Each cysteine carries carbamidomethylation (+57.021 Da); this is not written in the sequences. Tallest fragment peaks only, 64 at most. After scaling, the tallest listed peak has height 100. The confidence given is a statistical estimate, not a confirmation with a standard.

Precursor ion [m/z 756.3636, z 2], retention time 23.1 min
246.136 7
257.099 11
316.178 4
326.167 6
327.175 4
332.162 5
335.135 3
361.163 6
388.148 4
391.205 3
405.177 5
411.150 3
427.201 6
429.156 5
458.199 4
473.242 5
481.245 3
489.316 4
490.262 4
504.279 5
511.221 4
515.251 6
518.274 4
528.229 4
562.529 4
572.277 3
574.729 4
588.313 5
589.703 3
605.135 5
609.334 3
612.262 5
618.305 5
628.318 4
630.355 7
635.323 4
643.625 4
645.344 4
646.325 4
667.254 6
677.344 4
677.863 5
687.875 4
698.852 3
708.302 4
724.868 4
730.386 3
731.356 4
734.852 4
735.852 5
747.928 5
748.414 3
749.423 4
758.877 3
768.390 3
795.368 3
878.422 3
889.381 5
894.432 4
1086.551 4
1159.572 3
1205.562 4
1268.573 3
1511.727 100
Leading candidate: PIDFQEFMIM[Oxidation]PK (low)
Observed mass: 1510.713 Da
Annotation: 326.167 b3 | 391.205 y3 | 473.242 b4 | 504.279 y4 | 618.305 y5-NH3 | 635.323 y5 | 1268.573 b10 | 1511.727 precursor

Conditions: The sample was sourced from Akkermansia muciniphila ATCC BAA-835. Sample conditions: strain: ATCC BAA-835; treatment: monoculture; medium: BHI base medium; material: cell pellet; time: 24 h. The digesting enzyme was trypsin. Acquisition was done on timsTOF Pro.